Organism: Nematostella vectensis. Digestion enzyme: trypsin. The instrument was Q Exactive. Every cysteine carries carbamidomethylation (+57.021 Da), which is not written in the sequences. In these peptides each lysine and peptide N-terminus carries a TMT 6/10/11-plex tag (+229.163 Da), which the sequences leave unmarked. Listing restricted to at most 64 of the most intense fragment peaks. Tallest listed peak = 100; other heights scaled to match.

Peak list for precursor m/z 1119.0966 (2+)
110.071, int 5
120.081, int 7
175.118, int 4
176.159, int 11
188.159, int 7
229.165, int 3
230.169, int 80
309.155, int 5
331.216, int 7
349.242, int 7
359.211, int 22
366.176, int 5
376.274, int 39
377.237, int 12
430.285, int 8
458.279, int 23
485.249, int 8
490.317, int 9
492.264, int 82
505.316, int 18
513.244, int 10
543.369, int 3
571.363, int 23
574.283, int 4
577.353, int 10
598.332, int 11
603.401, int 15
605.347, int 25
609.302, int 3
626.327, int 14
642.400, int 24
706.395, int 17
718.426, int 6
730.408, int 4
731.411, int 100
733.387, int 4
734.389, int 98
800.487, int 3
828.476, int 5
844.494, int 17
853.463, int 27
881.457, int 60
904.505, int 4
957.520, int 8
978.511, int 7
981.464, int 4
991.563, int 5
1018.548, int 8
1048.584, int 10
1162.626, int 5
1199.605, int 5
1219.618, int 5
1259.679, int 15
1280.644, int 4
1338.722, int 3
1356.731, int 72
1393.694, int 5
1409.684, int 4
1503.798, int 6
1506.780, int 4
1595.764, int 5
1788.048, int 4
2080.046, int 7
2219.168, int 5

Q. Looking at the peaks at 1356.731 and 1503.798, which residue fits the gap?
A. The residue matching the gap of 147.067 is phenylalanine (F), residue mass 147.068.

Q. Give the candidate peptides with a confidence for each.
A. FDIEFPPNGFLPEEK - high

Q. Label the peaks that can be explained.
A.
376.274  y1+ +K
505.316  y2+ +E
731.411  y4+ +PE
844.494  y5+ +L
991.563  y6+ +F
1048.584  y7+ +G
1162.626  y8+ +N
1259.679  y9+ +P
1356.731  y10+ +P
1503.798  y11+ +F
377.237  b1+ +F
492.264  b2+ +D
605.347  b3+ +I
734.389  b4+ +E
881.457  b5+ +F
978.511  b6+ +P
1393.694  b10+
1506.780  b11+ +L
1338.722  y10-H2O+
349.242  a1+
577.353  a3+
706.395  a4+
853.463  a5+
309.155  int PPN
366.176  int PPNG
513.244  int PPNGF
626.327  int PPNGFL
120.081  immonium F
230.169  whole tag

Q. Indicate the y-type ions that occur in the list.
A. y1, y2, y4, y5, y6, y7, y8, y9, y10 and y11.